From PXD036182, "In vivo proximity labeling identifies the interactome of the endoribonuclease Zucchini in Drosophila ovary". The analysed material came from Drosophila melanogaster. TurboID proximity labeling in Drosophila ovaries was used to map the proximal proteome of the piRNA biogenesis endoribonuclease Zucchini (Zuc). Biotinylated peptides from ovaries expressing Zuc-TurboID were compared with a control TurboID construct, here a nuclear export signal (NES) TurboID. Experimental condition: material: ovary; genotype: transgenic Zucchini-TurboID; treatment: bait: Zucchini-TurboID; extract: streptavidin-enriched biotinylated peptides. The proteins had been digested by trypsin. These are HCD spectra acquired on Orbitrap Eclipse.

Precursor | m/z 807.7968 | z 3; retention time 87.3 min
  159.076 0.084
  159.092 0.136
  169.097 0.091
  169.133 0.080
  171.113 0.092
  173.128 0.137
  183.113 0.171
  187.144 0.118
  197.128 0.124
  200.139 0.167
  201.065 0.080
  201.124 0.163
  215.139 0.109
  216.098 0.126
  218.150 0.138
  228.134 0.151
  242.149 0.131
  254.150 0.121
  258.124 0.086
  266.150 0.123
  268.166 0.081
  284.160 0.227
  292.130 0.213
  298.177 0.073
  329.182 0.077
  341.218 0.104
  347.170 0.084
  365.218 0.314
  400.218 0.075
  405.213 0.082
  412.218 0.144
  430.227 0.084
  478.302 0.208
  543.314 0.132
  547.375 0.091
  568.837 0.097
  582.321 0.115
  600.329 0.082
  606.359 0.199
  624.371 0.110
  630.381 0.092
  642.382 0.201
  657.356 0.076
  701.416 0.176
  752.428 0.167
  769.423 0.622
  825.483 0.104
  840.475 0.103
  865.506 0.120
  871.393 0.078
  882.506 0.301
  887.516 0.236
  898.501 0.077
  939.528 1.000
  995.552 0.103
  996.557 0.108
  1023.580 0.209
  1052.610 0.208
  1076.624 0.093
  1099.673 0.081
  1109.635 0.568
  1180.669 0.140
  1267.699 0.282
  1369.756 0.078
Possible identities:
  LSTLQVGAIGTLSAGLGIYQIFAK, probability 0.95
Formula: C112H185N27O32; Precursor error: +0.3 ppm; Protein's organism: Drosophila melanogaster; Observed mass: 2420.369 Da
Annotated peaks: 218.15 [y2], 365.22 [y3], 183.11 [y3(2+)], 478.30 [y4], 606.36 [y5], 769.42 [y6], 882.51 [y7], 939.53 [y8], 1052.61 [y9], 1109.64 [y10], 1180.67 [y11], 1267.70 [y12], 201.12 [b2], 543.31 [b5], 642.38 [b6], 1369.76 [b15], 200.14 [y2-H2O], 582.32 [y11-NH3(2+)], 995.55 [y20-NH3(2+)], 284.16 [b3-H2O], 624.37 [b6-H2O], 752.43 [b8-H2O], 865.51 [b9-H2O], 1023.58 [b11-H2O], 173.13 [a2], 159.08 [GT internal], 171.11 [IG internal], 187.14 [TL-CO internal], 197.13 [TL-H2O internal], 215.14 [TL internal], 216.10 [SAG internal], 228.13 [QV internal], 242.15 [LQ internal], 292.13 [YQ internal], 329.18 [LSAG internal], 341.22 [LQV internal], 405.21 [IYQ internal], 430.23 [STLQ internal]